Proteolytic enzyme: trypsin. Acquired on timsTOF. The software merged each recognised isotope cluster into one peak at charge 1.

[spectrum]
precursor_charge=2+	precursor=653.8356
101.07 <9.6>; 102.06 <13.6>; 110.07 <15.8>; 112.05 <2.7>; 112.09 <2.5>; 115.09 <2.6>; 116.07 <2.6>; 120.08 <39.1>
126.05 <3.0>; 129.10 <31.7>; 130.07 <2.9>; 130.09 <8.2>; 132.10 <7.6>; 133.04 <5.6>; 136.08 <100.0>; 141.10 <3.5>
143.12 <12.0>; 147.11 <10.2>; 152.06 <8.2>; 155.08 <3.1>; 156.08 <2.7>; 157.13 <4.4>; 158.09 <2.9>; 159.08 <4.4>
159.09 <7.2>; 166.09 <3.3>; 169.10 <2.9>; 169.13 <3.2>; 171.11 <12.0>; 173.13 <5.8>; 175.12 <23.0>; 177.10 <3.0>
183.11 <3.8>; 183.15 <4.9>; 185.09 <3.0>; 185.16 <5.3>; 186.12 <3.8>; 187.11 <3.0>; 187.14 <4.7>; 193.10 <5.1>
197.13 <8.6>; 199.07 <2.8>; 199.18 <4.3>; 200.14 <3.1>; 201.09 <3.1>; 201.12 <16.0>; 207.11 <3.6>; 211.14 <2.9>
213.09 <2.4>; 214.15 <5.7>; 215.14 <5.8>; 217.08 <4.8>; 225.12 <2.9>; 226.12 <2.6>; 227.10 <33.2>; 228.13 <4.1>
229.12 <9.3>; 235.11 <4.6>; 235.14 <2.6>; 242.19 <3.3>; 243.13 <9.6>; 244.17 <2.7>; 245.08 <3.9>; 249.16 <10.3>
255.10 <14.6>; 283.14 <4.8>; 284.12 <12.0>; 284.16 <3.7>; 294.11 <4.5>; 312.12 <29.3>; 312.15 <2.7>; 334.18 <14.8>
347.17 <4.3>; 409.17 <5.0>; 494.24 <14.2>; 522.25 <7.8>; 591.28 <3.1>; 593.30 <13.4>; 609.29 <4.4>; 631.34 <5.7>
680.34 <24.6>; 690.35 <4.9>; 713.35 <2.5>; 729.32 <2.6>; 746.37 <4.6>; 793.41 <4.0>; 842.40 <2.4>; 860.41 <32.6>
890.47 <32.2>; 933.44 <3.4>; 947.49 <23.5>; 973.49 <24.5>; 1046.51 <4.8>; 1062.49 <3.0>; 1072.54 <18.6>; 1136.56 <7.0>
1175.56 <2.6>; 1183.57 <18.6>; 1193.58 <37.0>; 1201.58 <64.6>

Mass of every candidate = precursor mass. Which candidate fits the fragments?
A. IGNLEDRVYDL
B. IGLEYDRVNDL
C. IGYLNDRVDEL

C: IGYLNDRVDEL. Ion types: b and y; matched: 5 for A, 5 for B and 11 for C.

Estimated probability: 99%
Fragment assignments: y1 +L (132.10); y5 (631.34); y6 +D (746.37); y7 +N (860.41); y8 +L (973.49); y9 +Y (1136.56); y10 +G (1193.58); b2 +IG (171.11); b3 +Y (334.18); b9 (1046.51); b10 +E (1175.56); y2-18 (243.13); y7-18 (842.40); a2 (143.12); E immonium (102.06); R-17 immonium (112.09); Y immonium (136.08)